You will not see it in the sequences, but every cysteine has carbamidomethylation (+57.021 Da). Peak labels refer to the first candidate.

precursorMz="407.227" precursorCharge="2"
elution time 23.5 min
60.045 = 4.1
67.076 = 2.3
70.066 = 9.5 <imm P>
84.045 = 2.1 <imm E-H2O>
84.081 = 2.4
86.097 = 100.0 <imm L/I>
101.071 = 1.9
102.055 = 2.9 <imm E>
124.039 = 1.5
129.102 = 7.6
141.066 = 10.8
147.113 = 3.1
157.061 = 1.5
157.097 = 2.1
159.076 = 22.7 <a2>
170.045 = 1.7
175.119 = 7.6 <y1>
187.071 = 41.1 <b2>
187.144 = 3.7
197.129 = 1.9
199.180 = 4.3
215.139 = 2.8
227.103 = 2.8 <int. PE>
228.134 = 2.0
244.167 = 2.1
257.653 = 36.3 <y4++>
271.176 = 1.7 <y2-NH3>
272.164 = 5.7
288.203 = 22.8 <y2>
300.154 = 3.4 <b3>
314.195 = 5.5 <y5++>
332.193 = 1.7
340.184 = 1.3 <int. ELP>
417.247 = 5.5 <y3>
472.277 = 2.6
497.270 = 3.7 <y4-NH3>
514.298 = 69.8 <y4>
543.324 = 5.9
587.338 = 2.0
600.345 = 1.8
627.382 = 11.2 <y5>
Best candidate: GELPEIR (prob. 99%)
Modified residues: none | Monoisotopic mass: 812.4392 Da | Explained intensity: 82% | Bonds covered: 5 of 6 | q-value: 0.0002 | Source protein: 60S acidic ribosomal protein P0 (NEZAVI_LOCUS7673, A0A9P0MH07) | Position in protein: 93-99 | Species: Nezara viridula | Precursor neutral mass: 812.439 Da | Stretches of unproven order: G1-E2

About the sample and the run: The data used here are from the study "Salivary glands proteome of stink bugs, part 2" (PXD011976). The sample was prepared from Nezara viridula. Conditions of this sample: material: salivary glands; sex and stage: mature female; extract: soluble protein extract, trypsin digest. Digestion of the proteins employed trypsin. Instrument: Q Exactive Plus.